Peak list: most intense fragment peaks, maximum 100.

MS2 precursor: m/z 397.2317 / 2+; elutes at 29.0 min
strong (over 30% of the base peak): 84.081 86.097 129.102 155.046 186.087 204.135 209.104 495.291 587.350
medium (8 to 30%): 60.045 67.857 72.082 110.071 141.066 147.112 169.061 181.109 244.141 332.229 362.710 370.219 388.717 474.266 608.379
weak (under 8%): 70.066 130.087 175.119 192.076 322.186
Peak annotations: 147.112 y1, 204.135 y2, 332.229 y3, 495.291 y4, 608.379 y5, 186.087 b2, 129.102 y1-H2O, 130.087 y1-NH3, 169.061 b2-NH3, 388.717 precursor-NH3^2, 84.081 imm(K-NH3), 86.097 imm(L/I)
Suggested sequence: ANIYKGK
Confidence in the match: high, 99%
Elemental formula: C36H60N10O10; Monoisotopic mass: 792.4494 Da; Backbone bonds with an ion: 5 of 6; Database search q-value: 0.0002; Protein match: Ribonuclease E (rne, Q88LM4); Location: 39-45; Neutral mass: 792.449 Da

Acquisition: The specimen is from Pseudomonas putida KT2440. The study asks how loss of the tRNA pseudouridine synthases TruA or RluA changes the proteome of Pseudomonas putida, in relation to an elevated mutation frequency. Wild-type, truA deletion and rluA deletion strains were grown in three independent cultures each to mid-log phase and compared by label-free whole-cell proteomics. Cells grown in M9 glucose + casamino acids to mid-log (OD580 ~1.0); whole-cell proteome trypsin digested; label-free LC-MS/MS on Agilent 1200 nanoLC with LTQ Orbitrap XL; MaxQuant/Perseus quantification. Conditions of this sample: strain: PaW85 (KT2440 isogenic); material: whole cells; genotype: wild type; medium: M9 glucose + casamino acids; time: mid-log phase. For digestion, trypsin was used. Measured on LTQ Orbitrap XL.